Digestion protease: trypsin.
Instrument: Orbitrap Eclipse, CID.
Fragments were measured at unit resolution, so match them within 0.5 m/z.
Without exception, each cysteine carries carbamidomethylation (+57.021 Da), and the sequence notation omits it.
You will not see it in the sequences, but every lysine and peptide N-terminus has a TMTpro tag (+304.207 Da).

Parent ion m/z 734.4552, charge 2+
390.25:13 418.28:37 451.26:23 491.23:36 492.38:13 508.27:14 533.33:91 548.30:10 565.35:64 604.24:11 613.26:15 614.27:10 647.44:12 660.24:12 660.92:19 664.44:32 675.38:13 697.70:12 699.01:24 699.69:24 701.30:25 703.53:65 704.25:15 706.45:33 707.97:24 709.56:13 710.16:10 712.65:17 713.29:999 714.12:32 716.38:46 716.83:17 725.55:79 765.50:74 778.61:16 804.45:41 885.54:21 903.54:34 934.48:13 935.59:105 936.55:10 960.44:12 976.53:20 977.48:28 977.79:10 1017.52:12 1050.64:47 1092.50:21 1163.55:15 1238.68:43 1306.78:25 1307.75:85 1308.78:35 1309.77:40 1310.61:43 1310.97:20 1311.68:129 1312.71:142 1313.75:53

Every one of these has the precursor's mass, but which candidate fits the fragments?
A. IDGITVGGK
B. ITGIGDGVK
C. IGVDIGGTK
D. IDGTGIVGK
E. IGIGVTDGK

Choice A (IDGITVGGK).

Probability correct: 0.99
Identified fragments: [(418.28, "b1"), (451.26, "y1"), (491.23, "y2-NH3"), (492.38, "y2-NH3 isotope"), (533.33, "b2"), (565.35, "y3"), (664.44, "y4"), (703.53, "b4"), (725.55, "prec-H2O^2+"), (765.50, "y5"), (804.45, "b5"), (885.54, "b6-H2O"), (903.54, "b6"), (935.59, "y7"), (936.55, "y7 isotope"), (1050.64, "y8")]